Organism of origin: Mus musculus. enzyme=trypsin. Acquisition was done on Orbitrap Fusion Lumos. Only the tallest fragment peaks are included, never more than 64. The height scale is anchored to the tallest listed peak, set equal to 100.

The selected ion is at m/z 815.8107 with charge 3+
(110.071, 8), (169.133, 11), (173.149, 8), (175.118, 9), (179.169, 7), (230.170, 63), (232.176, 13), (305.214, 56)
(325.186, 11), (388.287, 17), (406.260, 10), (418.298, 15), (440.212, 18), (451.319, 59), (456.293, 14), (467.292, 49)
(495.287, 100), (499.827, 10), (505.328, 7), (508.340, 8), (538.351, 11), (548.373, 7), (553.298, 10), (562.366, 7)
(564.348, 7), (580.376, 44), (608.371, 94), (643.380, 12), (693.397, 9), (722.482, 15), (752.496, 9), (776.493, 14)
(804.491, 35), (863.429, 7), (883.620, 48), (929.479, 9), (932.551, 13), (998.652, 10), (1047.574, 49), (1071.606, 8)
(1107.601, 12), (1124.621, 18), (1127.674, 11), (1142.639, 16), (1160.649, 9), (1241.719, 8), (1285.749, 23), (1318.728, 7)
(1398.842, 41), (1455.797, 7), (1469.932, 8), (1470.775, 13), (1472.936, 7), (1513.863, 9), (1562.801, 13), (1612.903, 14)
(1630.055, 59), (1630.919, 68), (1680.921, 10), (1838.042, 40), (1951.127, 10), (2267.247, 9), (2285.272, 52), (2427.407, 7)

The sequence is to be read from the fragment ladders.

The precursor appears at m/z 815.8107 with charge 3+; its neutral mass is 2444.410 Da.

y ions, from the C-terminus, starting at water plus a proton (19.018):
y1 451.319: +432.301 = K(+304.21)
y2 883.620: +432.301 = K(+304.21)
y3 998.652: +115.032 = D
y ion 1285.749: +287.097 = an unassigned stretch
y ion 1398.842: +113.093 = L/I
y ion 1513.863: +115.021 = D
y ion 1838.042: +324.179 = an unassigned stretch
y ion 1951.127: +113.085 = L/I
Last y -> MH+ (whole peptide): 494.29 = W(+3.99) with the terminal +304.21

In the b series, reading runs from the N-terminus and begins at a proton (1.007):
b1 495.287: +494.280 = W(+3.99) with the terminal +304.21
b2 608.371: +113.084 = L/I
b4 804.491: +196.120 = a gap consistent with P + V
b5 932.551: +128.060 = Q
b6 1047.574: +115.023 = D
b7 1160.649: +113.075 = L/I
b9 1318.728: +158.079 = a gap consistent with A + S, or G + T
b11 1562.801: +244.073 = a gap consistent with D + E, or M(+15.99) + P
Subtracting water and the last b ion from MH+: 864.61 = tentatively K(+304.21) + K(+304.21)

From b 1318.728, y 998.652 and the neutral mass: 129.04 = E

The steps fix [+304.2071]-W[+3.9949]L(196.120 Da)QDL(158.079 Da)EDK[+304.2071]K[+304.2071], where a mass stands for residues that they leave open. Mass does not tell L from I, so L stands for either.

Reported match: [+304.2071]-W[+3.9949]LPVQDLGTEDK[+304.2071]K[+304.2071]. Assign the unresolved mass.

The gap of 196.120 is PV, calculated 196.121.
The gap of 158.079 is GT, calculated 158.069.
Its calculated mass is 2444.410 Da, and the precursor gives 2444.410.

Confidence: good
Annotation: 305.214 = cleaved tag | 325.186 = internal-PVQ | 440.212 = internal-PVQD | 451.319 = y1 | 467.292 = a1 | 495.287 = b1 | 499.827 = y3++ | 553.298 = internal-PVQDL | 564.348 = y4++ | 580.376 = a2 | 608.371 = b2 | 643.380 = y6++ | 776.493 = a4 | 804.491 = b4 | 883.620 = y2 | 932.551 = b5 | 998.652 = y3 | 1047.574 = b6 | 1142.639 = b7-H2O | 1160.649 = b7 | 1285.749 = y6 | 1318.728 = b9 | 1398.842 = y7 | 1513.863 = y8 | 1562.801 = b11 | 1838.042 = y11 | 1951.127 = y12